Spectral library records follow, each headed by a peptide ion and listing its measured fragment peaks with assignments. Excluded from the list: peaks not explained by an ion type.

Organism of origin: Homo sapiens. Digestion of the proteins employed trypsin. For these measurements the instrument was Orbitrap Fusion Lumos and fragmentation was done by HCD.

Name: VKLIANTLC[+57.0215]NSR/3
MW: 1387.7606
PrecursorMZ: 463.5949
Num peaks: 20
133.043 6 Imm-C(cam)
228.169 4 b2
268.616 8 y4^2
361.731 4 b7-H2O^2
370.736 5 b7^2
376.194 15 y3
457.589 5 precursor-H2O^3
457.924 5 precursor-H2O^3 isotope
519.200 4 y4-NH3
536.225 100 y4
636.349 5 y11-H2O^2
639.420 6 b6
649.310 20 y5
722.459 6 b7-H2O
723.447 7 b7-NH3
740.467 16 b7
750.358 4 y6
864.403 4 y7
917.422 6 y8-H2O
935.432 4 y8
Assignment confidence: 0.99